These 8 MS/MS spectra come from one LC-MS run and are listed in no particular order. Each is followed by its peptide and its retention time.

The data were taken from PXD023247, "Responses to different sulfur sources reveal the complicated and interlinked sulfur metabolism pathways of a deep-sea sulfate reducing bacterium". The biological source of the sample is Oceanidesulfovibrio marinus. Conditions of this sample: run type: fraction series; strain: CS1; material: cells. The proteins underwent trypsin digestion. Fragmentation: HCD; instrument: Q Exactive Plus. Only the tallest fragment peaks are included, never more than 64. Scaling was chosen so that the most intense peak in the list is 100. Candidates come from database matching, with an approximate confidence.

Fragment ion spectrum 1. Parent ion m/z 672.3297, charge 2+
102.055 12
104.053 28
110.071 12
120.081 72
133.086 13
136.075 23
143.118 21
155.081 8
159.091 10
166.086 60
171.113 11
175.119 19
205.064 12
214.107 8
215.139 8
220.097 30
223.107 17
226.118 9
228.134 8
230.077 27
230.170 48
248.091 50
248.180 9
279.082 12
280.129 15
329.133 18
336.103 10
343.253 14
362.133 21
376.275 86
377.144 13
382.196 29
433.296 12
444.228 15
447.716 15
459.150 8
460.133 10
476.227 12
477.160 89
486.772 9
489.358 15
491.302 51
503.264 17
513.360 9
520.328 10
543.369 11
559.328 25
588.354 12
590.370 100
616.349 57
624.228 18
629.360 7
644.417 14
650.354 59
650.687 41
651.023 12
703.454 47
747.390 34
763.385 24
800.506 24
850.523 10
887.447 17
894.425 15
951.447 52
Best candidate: (tmt)-GDTIM(ox)MGIGGF (confidence 0.90) / (tmt)-GDTIMM(ox)GIGGF (confidence 0.10)
Peak identities for the leading candidate: 120.081: imm(F) | 166.086: y1 | 616.349: b4 | 951.447: b7 | 230.170: cleaved tag | 104.053: imm(M) | 763.385: b5 | 223.107: y2 | 887.447: b7-CH4SO | 503.264: b3 | 280.129: y3 | 894.425: b6 | 588.354: a4 | 336.103: internal M(ox)MG | 228.134: internal GIG
Elution time: 52.5 minutes

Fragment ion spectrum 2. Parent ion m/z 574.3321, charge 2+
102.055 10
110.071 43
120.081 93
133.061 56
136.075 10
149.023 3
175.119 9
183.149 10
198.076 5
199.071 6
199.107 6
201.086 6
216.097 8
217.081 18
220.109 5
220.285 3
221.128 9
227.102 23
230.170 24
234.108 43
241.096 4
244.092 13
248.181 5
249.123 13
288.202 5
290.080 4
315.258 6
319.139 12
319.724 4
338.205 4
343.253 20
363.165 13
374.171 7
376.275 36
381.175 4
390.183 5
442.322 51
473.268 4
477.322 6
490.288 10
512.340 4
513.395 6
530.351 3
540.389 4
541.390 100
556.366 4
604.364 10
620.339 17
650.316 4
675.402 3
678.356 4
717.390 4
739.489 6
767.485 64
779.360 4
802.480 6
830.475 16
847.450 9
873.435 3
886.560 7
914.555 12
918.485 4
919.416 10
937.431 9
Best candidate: (tmt)-LVVPEFTN (confidence 0.99)
Peak identities: 541.390: b3 | 120.081: imm(F) | 767.485: b5 | 133.061: y1 | 442.322: b2 | 234.108: y2 | 230.170: cleaved tag | 227.102: internal PE | 343.253: b1 | 217.081: y2-NH3 | 249.123: internal FT | 363.165: y3-H2O | 914.555: b6 | 102.055: imm(E) | 221.128: internal FT-CO | 216.097: y2-H2O | 374.171: internal PEF | 886.560: a6 | 513.395: a3 | 739.489: a5 | 315.258: a1 | 199.107: internal PE-CO | 381.175: y3
Elution time: 48.6 minutes

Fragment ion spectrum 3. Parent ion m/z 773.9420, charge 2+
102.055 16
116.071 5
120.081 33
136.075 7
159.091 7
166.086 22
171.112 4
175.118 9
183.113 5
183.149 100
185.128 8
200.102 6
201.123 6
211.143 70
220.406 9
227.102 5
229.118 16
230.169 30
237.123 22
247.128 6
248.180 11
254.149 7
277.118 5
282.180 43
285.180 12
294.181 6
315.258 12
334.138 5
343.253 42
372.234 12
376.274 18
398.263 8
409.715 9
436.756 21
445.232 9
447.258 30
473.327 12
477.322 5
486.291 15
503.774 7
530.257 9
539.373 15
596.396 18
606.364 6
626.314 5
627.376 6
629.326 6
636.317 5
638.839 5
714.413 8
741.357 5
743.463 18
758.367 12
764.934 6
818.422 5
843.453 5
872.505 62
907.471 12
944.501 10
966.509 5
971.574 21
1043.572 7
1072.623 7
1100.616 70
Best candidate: (tmt)-IPVGFEVEPIAF (confidence 0.99)
Peak identities: 1100.616: b8 | 872.505: b6 | 282.180: internal PIA | 343.253: b1 | 120.081: imm(F) | 230.169: cleaved tag | 447.258: y4 | 166.086: y1 | 237.123: y2 | 971.574: b7 | 596.396: b4 | 743.463: b5 | 102.055: imm(E) | 539.373: b3 | 315.258: a1 | 530.257: internal PVGFE | 1072.623: a8 | 254.149: internal PVG | 764.934: prec-H2O++ | 629.326: internal PVGFEV | 334.138: internal GFE
Elution time: 57.6 minutes

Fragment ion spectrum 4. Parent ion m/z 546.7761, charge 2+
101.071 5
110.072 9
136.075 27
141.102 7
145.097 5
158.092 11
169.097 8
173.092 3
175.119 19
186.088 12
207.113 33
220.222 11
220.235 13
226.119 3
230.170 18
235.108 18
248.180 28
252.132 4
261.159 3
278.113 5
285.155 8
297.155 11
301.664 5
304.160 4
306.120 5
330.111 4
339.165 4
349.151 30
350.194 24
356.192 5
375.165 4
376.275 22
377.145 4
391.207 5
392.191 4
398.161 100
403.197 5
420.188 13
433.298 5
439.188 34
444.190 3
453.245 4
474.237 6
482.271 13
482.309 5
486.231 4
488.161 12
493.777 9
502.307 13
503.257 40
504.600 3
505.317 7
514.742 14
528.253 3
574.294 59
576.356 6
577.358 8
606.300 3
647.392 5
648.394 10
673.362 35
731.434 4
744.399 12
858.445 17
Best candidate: AYNAVAPSSGR (confidence 0.99)
Peak identities: 574.294: y6 | 503.257: y5 | 673.362: y7 | 207.113: a2 | 349.151: b3 | 136.075: imm(Y) | 175.119: y1 | 235.108: b2 | 858.445: y9 | 420.188: b4 | 744.399: y8 | 158.092: y1-NH3 | 285.155: internal NAV | 356.192: internal NAVA | 486.231: y5-NH3 | 252.132: y5++ | 392.191: a4
Elution time: 8.2 minutes

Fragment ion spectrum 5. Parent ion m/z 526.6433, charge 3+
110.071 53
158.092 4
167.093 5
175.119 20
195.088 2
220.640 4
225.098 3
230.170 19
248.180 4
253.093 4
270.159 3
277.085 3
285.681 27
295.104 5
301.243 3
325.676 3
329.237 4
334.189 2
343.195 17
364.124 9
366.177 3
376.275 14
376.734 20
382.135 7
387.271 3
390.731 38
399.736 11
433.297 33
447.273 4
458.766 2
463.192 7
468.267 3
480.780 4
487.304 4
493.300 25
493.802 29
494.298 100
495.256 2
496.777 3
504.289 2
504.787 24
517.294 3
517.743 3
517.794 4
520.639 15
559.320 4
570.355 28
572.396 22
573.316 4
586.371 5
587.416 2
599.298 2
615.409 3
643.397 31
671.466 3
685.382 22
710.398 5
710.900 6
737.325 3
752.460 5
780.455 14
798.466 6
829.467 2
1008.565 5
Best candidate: (tmt)-VGTVGHIDHGK(tmt) (confidence 0.99)
Peak identities: 110.071: imm(H) | 390.731: b6++ | 433.297: y2 | 643.397: b5 | 570.355: y3 | 285.681: y3++ | 504.787: b8++ | 685.382: y4 | 230.170: cleaved tag | 343.195: y4++ | 520.639: prec-H2O+++ | 780.455: b6 | 376.275: y1 | 399.736: y5++ | 798.466: y5 | 1008.565: b8 | 586.371: b4 | 752.460: a6 | 167.093: internal GH-CO | 573.316: b9++ | 487.304: b3 | 447.273: b7++ | 253.093: internal DH | 329.237: b1 | 468.267: y6++ | 496.777: y7++ | 366.177: internal HID | 301.243: a1 | 225.098: internal DH-CO | 334.189: y4-H2O++ | 195.088: internal GH
Elution time: 15.7 minutes

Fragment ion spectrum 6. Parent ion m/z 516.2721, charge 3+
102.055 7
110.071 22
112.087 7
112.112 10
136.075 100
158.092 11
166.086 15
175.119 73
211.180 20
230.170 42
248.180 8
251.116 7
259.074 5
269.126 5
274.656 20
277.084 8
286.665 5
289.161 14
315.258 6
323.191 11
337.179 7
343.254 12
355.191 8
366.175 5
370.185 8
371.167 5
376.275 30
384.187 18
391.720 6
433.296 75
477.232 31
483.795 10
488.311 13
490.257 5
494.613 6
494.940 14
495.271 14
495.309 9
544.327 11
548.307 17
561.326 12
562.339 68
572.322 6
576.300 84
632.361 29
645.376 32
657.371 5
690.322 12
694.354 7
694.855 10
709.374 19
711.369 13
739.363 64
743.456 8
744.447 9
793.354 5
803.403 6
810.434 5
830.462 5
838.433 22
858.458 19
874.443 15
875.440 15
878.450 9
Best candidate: (tmt)-SC(cam)VYVM(ox)EGK(tmt) (confidence 0.99)
Peak identities: 136.075: imm(Y) | 576.300: b3 | 433.296: y2 | 562.339: y3 | 739.363: b4 | 230.170: cleaved tag | 645.376: y4-CH4SO | 477.232: b2 | 376.275: y1 | 838.433: b5 | 709.374: y4 | 548.307: a3 | 495.271: prec-CH4SO+++ M+1 | 494.940: prec-CH4SO+++ | 711.369: a4 | 323.191: y4-CH4SO++ | 544.327: y3-H2O | 744.447: y5-CH4SO | 355.191: y4++ | 277.084: internal M(ox)E | 102.055: imm(E) | 259.074: internal M(ox)E-H2O | 810.434: a5
Elution time: 22.1 minutes

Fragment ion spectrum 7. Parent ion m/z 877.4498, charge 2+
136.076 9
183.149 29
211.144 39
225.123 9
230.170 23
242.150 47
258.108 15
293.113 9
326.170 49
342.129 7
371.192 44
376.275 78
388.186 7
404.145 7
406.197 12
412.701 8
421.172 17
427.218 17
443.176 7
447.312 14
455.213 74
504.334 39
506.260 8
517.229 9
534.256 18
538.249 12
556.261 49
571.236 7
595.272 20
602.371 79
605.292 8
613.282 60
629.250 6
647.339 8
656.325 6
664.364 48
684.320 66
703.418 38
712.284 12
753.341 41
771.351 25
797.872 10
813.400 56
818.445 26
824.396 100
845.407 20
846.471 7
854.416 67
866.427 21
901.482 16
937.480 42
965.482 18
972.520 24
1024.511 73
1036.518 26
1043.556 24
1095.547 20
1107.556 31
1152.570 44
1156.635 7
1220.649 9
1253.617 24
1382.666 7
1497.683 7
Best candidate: IQEYLAAM(ox)DTPEK(tmt) (confidence 0.99)
Peak identities: 602.371: y3 | 376.275: y1 | 242.150: b2 | 371.192: b3 | 703.418: y4 | 1107.556: y8 | 818.445: y5 | 1036.518: y7 | 972.520: y7-CH4SO | 1043.556: y8-CH4SO | 230.170: cleaved tag | 534.256: b4 | 965.482: y6 | 421.172: internal QEY | 901.482: y6-CH4SO | 406.197: internal EYL | 517.229: b4-NH3 | 136.076: imm(Y) | 1220.649: y9 | 225.123: b2-NH3 | 647.339: b5 | 506.260: a4 | 1156.635: y9-CH4SO | 443.176: internal DTPE | 388.186: internal EYL-H2O
Elution time: 25.0 minutes

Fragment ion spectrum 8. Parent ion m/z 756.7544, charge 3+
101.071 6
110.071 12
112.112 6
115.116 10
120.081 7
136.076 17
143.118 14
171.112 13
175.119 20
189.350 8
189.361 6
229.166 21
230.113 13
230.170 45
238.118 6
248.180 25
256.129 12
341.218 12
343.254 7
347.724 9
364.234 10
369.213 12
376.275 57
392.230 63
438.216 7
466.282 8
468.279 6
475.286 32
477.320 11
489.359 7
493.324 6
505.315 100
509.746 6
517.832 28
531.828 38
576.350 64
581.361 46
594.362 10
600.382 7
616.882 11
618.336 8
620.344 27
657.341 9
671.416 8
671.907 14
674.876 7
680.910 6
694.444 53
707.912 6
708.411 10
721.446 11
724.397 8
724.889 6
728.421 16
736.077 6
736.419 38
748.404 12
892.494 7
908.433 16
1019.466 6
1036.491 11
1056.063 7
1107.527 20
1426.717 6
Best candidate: (tmt)-ITHIPTGIVAQC(cam)QN(deam)EK(tmt) (confidence 0.99)
Peak identities: 505.315: y2 | 376.275: y1 | 694.444: b4 | 581.361: b3 | 230.170: cleaved tag | 531.828: b8++ | 475.286: b7++ | 620.344: y3 | 1107.527: y7 | 908.433: y5 | 143.118: internal GI-CO | 671.907: b11-H2O++ | 171.112: internal GI | 748.404: y4 | 256.129: internal PTG | 341.218: internal GIVA | 369.213: internal IPTG | 110.071: imm(H) | 616.882: b10++ | 1036.491: y6 | 347.724: b4++ | 466.282: b7-H2O++ | 343.254: b1 | 509.746: y6-H2O++ | 468.279: internal PTGIV | 238.118: internal PTG-H2O | 680.910: b11++ | 101.071: imm(Q) | 1019.466: y6-NH3
Elution time: 34.2 minutes